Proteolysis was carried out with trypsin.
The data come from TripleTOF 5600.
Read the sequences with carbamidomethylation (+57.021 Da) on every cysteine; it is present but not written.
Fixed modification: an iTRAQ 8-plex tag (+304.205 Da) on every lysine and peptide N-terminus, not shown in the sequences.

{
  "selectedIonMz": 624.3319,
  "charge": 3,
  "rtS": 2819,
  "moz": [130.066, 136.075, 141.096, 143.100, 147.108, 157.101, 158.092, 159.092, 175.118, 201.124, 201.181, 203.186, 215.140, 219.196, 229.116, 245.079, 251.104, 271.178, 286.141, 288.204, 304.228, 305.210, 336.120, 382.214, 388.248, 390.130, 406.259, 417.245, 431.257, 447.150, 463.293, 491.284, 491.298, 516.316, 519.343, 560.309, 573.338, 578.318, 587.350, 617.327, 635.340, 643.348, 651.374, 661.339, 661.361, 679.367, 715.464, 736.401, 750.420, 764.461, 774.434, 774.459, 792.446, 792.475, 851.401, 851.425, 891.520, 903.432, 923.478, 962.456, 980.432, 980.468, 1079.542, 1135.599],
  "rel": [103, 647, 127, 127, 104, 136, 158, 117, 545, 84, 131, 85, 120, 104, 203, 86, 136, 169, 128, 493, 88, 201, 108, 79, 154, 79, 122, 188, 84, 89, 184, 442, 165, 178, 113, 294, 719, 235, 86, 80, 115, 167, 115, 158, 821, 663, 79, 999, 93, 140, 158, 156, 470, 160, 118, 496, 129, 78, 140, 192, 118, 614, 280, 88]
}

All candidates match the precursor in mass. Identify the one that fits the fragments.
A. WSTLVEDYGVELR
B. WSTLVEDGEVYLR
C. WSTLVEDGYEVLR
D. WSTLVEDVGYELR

Choose A, WSTLVEDYGVELR. Series b and y, matched ions: 15 for A, 12 for B, 13 for C and 13 for D.

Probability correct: 99%
Fragment matches: {"y1": 175.12, "y2": 288.20, "y3": 417.25, "y4": 516.32, "y5": 573.34, "y6": 736.40, "y7": 851.43, "y8": 980.47, "y9": 1079.54, "b1": 491.30, "b2": 578.32, "b3": 679.37, "b4": 792.45, "b5": 891.52, "b7": 1135.60, "y1-NH3": 158.09, "y2-NH3": 271.18, "y8-H2O": 962.46, "b2-H2O": 560.31, "b3-H2O": 661.36, "b4-H2O": 774.43, "a1": 463.29, "a3": 651.37, "a4": 764.46, "int VE-CO": 201.12, "int TL": 215.14, "int VE": 229.12, "int ED": 245.08, "int GVE": 286.14, "int DYG": 336.12, "Imm-Y": 136.08, "Imm-W": 159.09, "tag ion": 305.21}